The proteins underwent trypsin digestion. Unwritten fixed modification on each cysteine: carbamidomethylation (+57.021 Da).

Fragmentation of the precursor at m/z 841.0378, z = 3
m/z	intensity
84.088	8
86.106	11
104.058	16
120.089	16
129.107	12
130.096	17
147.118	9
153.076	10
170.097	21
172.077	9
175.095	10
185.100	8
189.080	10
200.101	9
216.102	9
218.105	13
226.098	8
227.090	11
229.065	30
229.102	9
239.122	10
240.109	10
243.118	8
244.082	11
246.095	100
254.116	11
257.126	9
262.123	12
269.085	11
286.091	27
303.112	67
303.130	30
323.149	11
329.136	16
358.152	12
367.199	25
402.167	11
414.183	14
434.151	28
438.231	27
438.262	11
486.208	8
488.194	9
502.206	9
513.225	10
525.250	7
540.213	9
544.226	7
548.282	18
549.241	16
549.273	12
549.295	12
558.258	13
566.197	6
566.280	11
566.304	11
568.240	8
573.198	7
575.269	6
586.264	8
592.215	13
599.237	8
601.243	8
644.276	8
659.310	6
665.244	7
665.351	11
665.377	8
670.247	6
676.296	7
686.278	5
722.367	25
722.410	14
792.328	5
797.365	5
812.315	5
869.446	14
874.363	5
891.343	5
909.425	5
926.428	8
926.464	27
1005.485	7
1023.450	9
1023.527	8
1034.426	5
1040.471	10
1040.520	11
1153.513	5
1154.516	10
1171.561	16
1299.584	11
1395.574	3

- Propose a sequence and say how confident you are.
  NMGMIASSTTNNGAMNGFGVQAGYK
Probability: 99%

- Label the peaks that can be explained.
    147.118 y1
  200.101 internal QA
  229.065 b2-NH3
  246.095 b2
  257.126 internal QAG
  286.091 b3-NH3
  303.112 b3
  367.199 y3
  434.151 b4
  438.231 y4
  549.273 y5-NH3
  566.304 y5
  586.264 y11²⁺
  601.243 b6-NH3
  665.351 y6
  722.367 y7
  792.328 b8
  869.446 y8
  909.425 y9-NH3
  926.464 y9
  1023.527 y10-NH3
  1040.520 y10
  1154.516 y11-NH3
  1171.561 y11
  1299.584 y13